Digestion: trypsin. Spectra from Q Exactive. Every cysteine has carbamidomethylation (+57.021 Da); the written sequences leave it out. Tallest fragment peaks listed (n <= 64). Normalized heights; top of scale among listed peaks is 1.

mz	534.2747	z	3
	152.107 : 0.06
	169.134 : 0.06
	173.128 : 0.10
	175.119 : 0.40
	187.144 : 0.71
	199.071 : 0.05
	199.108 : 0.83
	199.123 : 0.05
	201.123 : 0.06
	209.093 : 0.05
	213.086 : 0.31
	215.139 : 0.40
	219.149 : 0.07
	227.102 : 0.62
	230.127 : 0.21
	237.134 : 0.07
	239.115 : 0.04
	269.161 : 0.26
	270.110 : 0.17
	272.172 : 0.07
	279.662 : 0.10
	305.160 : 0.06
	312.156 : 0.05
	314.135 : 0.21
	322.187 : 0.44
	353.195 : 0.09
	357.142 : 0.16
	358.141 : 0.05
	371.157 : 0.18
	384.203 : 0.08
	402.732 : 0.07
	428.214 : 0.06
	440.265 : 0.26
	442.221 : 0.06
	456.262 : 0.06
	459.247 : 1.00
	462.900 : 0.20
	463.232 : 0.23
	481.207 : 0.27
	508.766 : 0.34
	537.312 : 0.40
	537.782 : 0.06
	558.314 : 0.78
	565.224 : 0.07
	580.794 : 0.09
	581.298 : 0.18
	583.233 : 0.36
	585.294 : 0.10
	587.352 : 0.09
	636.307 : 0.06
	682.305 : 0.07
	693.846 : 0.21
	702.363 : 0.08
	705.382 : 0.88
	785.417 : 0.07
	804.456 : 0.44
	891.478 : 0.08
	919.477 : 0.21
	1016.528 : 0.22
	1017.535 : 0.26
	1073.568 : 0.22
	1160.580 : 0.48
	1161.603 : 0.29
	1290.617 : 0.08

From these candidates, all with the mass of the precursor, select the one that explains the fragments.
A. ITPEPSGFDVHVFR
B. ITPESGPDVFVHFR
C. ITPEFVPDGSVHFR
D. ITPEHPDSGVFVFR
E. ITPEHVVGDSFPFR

Best fit: B
The b and y ions that match come to 9 for A, 19 for B, 11 for C, 6 for D and 6 for E.

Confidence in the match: 0.99
Fragment ions: y1 at 175.119 | a2 at 187.144 | internal TP at 199.108 | internal PE-H2O at 209.093 | internal PD at 213.086 | b2 at 215.139 | internal PE at 227.102 | y3 2+ at 230.127 | internal VH at 237.134 | internal GPD at 270.110 | y4 2+ at 279.662 | y2-NH3 at 305.160 | internal PDV at 312.156 | internal PES at 314.135 | y2 at 322.187 | y5 2+ at 353.195 | internal SGPD at 357.142 | internal PESG at 371.157 | internal FVH at 384.203 | y6 2+ at 402.732 | y3-NH3 at 442.221 | y3 at 459.247 | y12 3+ at 462.900 | y12 3+ iso1 at 463.232 | y8 2+ at 508.766 | y4 at 558.314 | y10 2+ at 580.794 | internal PESGPD at 583.233 | b6 at 585.294 | y11-H2O 2+ at 636.307 | y12 2+ at 693.846 | y5 at 705.382 | y6 at 804.456 | y7 at 919.477 | y8 at 1016.528 | y8 iso1 at 1017.535 | y9 at 1073.568 | y10 at 1160.580